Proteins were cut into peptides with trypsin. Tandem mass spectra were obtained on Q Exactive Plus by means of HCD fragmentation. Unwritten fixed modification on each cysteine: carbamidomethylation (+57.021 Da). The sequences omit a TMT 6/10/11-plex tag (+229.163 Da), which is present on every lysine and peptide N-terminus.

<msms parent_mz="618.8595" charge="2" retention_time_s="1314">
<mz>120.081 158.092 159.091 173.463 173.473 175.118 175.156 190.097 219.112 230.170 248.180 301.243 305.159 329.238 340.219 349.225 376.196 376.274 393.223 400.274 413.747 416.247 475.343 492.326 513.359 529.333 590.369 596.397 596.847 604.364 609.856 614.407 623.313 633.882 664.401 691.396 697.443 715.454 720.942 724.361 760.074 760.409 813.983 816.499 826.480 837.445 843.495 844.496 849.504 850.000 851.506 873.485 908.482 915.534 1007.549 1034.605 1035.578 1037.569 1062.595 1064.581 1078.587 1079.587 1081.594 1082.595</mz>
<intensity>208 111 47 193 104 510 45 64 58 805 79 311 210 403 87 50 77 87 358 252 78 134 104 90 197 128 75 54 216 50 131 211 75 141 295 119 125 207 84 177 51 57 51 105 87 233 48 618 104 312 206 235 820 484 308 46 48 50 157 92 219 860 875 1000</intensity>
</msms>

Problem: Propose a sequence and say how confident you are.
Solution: VALTTEAFR [0.99]

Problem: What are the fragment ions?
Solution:
908.48	y8
230.17	tag ion
844.50	b6
175.12	y1
915.53	b7
329.24	b1
393.22	y3
301.24	a1
400.27	b2
837.45	y7
614.41	b4
305.16	y2-NH3
120.08	imm F
715.45	b5
513.36	b3
724.36	y6
1062.60	b8
609.86	precursor-H2O²⁺
697.44	b5-H2O
158.09	y1-NH3
816.50	a6
826.48	b6-H2O
376.20	y3-NH3
623.31	y5
219.11	internal-AF
596.40	b4-H2O
1034.61	a8

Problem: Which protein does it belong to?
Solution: Uncharacterized protein (CTHT_0058120, G0SCR1, Chaetomium thermophilum), residues 218 to 226.

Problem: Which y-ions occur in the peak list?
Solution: y1, y3, y5, y6, y7 and y8.

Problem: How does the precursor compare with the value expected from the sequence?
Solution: With a calculated m/z of 618.8611, the error comes to -2.6 ppm.